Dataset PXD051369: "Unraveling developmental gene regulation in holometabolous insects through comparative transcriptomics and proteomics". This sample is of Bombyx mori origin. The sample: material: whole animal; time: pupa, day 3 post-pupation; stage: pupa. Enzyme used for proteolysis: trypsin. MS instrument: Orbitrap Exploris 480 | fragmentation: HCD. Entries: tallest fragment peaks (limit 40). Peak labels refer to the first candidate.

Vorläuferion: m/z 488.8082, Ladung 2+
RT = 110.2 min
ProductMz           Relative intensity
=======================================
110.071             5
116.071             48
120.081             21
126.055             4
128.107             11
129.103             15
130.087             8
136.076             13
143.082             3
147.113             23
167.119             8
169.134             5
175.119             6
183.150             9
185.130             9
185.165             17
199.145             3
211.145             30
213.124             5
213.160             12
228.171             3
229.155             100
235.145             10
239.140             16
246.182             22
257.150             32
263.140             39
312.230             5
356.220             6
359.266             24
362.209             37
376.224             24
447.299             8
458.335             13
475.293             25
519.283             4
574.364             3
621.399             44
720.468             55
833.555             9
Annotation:
147.113,y1 +K
246.182,y2 +V
359.266,y3 +L
458.335,y4 +V
621.399,y5 +Y
720.468,y6 +V
833.555,y7 +L
257.150,b2 +(+42.01)-TL
356.220,b3 +V
519.283,b4 +Y
129.103,y1-H2O
130.087,y1-NH3
228.171,y2-H2O
239.140,b2-H2O
116.071,a1
229.155,a2
185.165,internal-LV-CO
213.160,internal-LV
235.145,internal-VY-CO
263.140,internal-VY
312.230,internal-VLV
362.209,internal-VYV
376.224,internal-LVY
475.293,internal-LVYV
136.076,imm(Y)
Match: (+42.01)-TLVYVLVK
Assignment confidence: very likely, 90%
Modified residues: acetylation on the N-terminus
Molecular formula: C48H81N9O12
Precursor error: +1.4 ppm
Matched intensity: 82%
Bonds covered: 7 of 7
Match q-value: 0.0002
Observed mass: 975.602 Da